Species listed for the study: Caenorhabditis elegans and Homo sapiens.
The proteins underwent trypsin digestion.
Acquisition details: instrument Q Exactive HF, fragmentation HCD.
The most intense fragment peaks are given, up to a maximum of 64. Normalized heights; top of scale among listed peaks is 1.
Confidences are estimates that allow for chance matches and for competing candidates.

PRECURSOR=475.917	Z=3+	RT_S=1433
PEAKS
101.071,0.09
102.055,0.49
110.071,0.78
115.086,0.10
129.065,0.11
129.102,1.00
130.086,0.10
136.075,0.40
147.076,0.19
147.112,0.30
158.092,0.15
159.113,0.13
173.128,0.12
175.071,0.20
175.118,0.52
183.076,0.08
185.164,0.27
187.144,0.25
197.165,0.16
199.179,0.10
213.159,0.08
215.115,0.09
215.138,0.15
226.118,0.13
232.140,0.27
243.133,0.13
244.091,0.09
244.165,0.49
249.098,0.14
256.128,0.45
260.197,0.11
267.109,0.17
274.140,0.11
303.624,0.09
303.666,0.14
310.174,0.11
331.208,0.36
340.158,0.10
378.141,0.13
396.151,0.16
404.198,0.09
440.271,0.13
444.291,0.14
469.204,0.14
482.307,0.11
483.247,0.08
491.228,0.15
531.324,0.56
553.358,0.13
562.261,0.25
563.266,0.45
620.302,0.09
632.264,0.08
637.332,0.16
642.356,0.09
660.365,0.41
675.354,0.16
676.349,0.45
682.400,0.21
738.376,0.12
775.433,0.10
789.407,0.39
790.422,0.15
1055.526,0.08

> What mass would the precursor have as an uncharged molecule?
The calculation (m/z − 1.00728) × 3 returns 1424.729 Da.

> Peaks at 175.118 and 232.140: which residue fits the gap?
Subtraction gives 57.022, which matches the residue mass of glycine (G) (57.021).

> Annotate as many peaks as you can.
| m/z | ion |
|---|---|
| 102.055 | imm(E) |
| 110.071 | imm(H) |
| 158.092 | y1-17 |
| 175.118 | y1 |
| 215.115 | y2-17 |
| 232.140 | y2 |
| 331.208 | y3 |
| 378.141 | EEH-18 internal |
| 396.151 | EEH internal |
| 444.291 | y4 |
| 483.247 | b4-17 |
| 531.324 | y5 |
| 620.302 | b5-17 |
| 637.332 | b5 |
| 642.356 | y6-18 |
| 660.365 | y6 |
| 789.407 | y7 |

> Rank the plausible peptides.
KLEEHEESLVGR (99%)